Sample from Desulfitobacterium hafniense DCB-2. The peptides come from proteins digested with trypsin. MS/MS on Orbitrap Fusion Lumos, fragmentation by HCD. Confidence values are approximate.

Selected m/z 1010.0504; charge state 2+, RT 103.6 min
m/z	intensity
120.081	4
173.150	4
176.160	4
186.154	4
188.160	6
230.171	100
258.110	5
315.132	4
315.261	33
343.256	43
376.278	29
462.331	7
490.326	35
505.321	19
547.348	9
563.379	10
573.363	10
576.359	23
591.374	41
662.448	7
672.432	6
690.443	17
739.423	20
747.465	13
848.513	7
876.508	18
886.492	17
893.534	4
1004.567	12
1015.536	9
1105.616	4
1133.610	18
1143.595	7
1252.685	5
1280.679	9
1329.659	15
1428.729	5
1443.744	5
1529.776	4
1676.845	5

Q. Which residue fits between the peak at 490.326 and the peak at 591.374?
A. A residue mass of 101.048, that of threonine (T), matches the observed gap of 101.048.

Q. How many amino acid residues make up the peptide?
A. 13 residues long.

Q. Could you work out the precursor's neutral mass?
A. That works out to 2018.086 Da: (m/z − 1.00728) × 2.

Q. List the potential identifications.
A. (+229.16)-IFTVGEQEFYAEK(+229.16)
Match probability: 99%

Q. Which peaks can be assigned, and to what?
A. {"immonium F": 120.081, "tag ion": 230.171, "int(EQ)": 258.110, "int(GEQ)": 315.132, "a1": 315.261, "b1": 343.256, "y1": 376.278, "a2": 462.331, "b2": 490.326, "y2": 505.321, "a3": 563.379, "b3-H2O": 573.363, "y3": 576.359, "b3": 591.374, "a4": 662.448, "b4-H2O": 672.432, "b4": 690.443, "y4": 739.423, "b5": 747.465, "a6": 848.513, "b6": 876.508, "y5": 886.492, "b7": 1004.567, "y6": 1015.536, "a8": 1105.616, "b8": 1133.610, "y7": 1143.595, "a9": 1252.685, "b9": 1280.679, "y9": 1329.659, "y10": 1428.729, "b10": 1443.744, "y11": 1529.776, "y12": 1676.845}

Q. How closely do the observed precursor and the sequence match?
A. Referenced to the computed m/z of 1010.0456, the error is +4.8 ppm.